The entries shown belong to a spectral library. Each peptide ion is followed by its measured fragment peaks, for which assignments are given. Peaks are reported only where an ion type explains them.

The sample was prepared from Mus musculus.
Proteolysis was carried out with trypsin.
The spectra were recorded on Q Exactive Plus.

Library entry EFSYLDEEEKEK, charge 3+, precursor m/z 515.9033
* [120.081,73%] [immonium F]
* [129.102,47%] [y1-H2O]
* [130.086,23%] [y1-NH3]
* [136.075,100%] [immonium Y]
* [147.112,31%] [y1]
* [201.123,19%] [internal LD-CO]
* [217.081,8%] [internal DE-CO]
* [223.107,97%] [internal SY-CO]
* [229.117,15%] [internal LD]
* [245.075,9%] [internal DE]
* [249.122,27%] [a2]
* [249.159,21%] [internal YL-CO]
* [251.102,28%] [internal SY]
* [258.144,14%] [y2-H2O]
* [259.110,11%] [b2-H2O]
* [276.155,8%] [y2]
* [277.153,6%] [internal YL]
* [346.139,8%] [b3-H2O]
* [374.118,6%] [internal DEE]
* [387.186,17%] [y6-H2O 2+]
* [404.250,15%] [y3]
* [453.705,21%] [y7 2+]
* [501.240,5%] [y8-H2O 2+]
* [510.247,29%] [y8 2+]
* [533.292,10%] [y4]
* [591.779,10%] [y9 2+]
* [635.295,9%] [y10 2+]
* [644.324,6%] [y5-H2O]
* [662.333,19%] [y5]
* [773.364,6%] [y6-H2O]
* [791.375,25%] [y6]
* [888.390,6%] [y7-H2O]
* [906.402,62%] [y7]
* [1019.488,26%] [y8]
Match confidence: 0.99

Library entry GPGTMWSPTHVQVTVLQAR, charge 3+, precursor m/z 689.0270
* [155.081,54%] [b2]
* [159.091,29%] [immonium W]
* [175.119,27%] [y1]
* [199.107,12%] [internal PT]
* [212.102,10%] [b3]
* [228.134,10%] [internal VQ]
* [238.118,9%] [internal PGT-H2O]
* [256.128,8%] [internal PGT]
* [285.157,7%] [a4]
* [295.139,22%] [b4-H2O]
* [313.150,10%] [b4]
* [336.166,8%] [internal PTH]
* [374.214,8%] [y3]
* [426.179,10%] [b5-H2O]
* [487.295,12%] [y4]
* [575.836,39%] [y10 2+]
* [674.888,68%] [y12 2+]
* [683.010,15%] [prec-H2O 3+]
* [687.416,47%] [y6]
* [718.409,69%] [y13 2+]
* [786.485,48%] [y7]
* [802.937,7%] [y14-NH3 2+]
* [811.440,31%] [y14 2+]
* [876.958,21%] [y15 2+]
* [914.537,100%] [y8]
* [927.473,10%] [y16 2+]
* [947.501,7%] [y17-NH3 2+]
* [956.001,19%] [y17 2+]
* [1013.609,61%] [y9]
* [1150.647,9%] [y10]
* [1348.790,38%] [y12]
Match confidence: 0.99

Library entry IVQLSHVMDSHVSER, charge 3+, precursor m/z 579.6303
* [175.119,66%] [y1]
* [185.164,100%] [a2]
* [213.159,24%] [b2]
* [324.166,16%] [internal SHV]
* [338.181,15%] [internal LSH]
* [341.217,25%] [b3]
* [357.679,21%] [y6 2+]
* [391.193,32%] [y3]
* [466.237,14%] [internal QLSH]
* [490.264,47%] [y4]
* [598.778,31%] [y10 2+]
* [627.316,16%] [y5]
* [642.291,29%] [y11 2+]
* [696.336,32%] [y6-H2O]
* [698.834,18%] [y12 2+]
* [699.336,19%] [y12 2+ isotope]
* [714.350,46%] [y6]
* [753.856,24%] [y13-H2O 2+]
* [754.352,68%] [y13-NH3 2+]
* [762.863,15%] [y13 2+]
* [829.380,39%] [y7]
* [960.419,97%] [y8]
* [1059.488,51%] [y9]
* [1283.586,16%] [y11]
Match confidence: 0.99

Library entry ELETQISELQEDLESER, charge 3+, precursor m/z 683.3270
* [158.092,4%] [y1-NH3]
* [175.119,26%] [y1]
* [189.087,4%] [internal SE-CO]
* [199.071,13%] [internal SE-H2O]
* [215.139,26%] [a2]
* [217.081,20%] [internal SE]
* [225.123,23%] [b2-H2O]
* [230.113,25%] [internal TQ]
* [242.150,21%] [internal QI]
* [243.134,17%] [b2]
* [245.077,3%] [internal ED]
* [258.109,5%] [internal QE]
* [304.161,7%] [y2]
* [312.155,11%] [internal ISE-H2O]
* [330.167,10%] [internal ISE]
* [341.145,12%] [internal ETQ-H2O]
* [343.197,4%] [internal TQI]
* [354.166,17%] [b3-H2O]
* [359.154,4%] [internal ETQ]
* [371.192,3%] [internal ELQ]
* [372.177,5%] [b3]
* [391.193,45%] [y3]
* [455.214,17%] [b4-H2O]
* [458.223,3%] [internal QISE]
* [472.240,12%] [internal LETQ]
* [473.227,4%] [b4]
* [494.221,26%] [y8-H2O 2+]
* [502.227,4%] [y4-H2O]
* [520.235,48%] [y4]
* [583.270,22%] [b5-H2O]
* [601.281,16%] [b5]
* [633.319,65%] [y5]
* [696.358,15%] [b6-H2O]
* [714.366,12%] [b6]
* [730.337,3%] [y6-H2O]
* [748.347,67%] [y6]
* [783.386,4%] [b7-H2O]
* [859.375,14%] [y7-H2O]
* [877.388,100%] [y7]
* [912.429,11%] [b8-H2O]
* [930.442,4%] [b8]
* [987.437,12%] [y8-H2O]
* [988.425,33%] [y8-NH3]
* [1005.446,51%] [y8]
* [1118.526,20%] [y9]
* [1334.606,15%] [y11]
Match confidence: 0.99